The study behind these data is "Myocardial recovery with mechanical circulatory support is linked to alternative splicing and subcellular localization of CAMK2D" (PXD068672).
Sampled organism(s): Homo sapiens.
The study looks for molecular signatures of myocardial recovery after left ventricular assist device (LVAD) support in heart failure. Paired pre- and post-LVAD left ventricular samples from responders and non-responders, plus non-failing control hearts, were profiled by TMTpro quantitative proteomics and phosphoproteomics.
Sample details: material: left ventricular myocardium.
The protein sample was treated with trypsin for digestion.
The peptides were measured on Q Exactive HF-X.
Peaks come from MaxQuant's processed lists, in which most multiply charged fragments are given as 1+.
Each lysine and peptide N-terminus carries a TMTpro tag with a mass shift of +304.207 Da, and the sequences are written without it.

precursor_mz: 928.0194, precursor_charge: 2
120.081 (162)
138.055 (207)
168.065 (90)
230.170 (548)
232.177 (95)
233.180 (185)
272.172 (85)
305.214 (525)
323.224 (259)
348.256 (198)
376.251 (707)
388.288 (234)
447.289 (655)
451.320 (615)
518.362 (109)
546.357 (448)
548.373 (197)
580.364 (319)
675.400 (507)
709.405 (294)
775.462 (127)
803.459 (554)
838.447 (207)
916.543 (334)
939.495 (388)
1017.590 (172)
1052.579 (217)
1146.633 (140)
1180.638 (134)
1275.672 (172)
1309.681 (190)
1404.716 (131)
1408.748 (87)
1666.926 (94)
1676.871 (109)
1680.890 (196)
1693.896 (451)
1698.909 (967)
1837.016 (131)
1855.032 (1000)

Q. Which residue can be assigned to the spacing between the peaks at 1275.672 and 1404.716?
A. Spacing 129.044 -> glutamine (Q) with deamidation, residue mass 129.043.

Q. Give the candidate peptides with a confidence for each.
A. AAVEQLTEEQ[+0.9840]K
Chance of being right: 0.99
Other possibilities: n/a

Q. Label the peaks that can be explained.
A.
m/z 305.214: whole tag
m/z 348.256: a(1)+
m/z 376.251: b(1)+
m/z 447.289: b(2)+
m/z 451.320: y(1)+
m/z 518.362: a(3)+
m/z 546.357: b(3)+
m/z 580.364: y(2)+
m/z 675.400: b(4)+
m/z 709.405: y(3)+
m/z 775.462: a(5)+
m/z 803.459: b(5)+
m/z 838.447: y(4)+
m/z 916.543: b(6)+
m/z 939.495: y(5)+
m/z 1017.590: b(7)+
m/z 1052.579: y(6)+
m/z 1146.633: b(8)+
m/z 1180.638: y(7)+
m/z 1275.672: b(9)+
m/z 1309.681: y(8)+
m/z 1404.716: b(10)+
m/z 1408.748: y(9)+
m/z 1855.032: precursor+

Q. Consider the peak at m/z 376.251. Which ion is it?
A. The peak at m/z 376.251 is b(1)+: the first residue (A), charge 1+.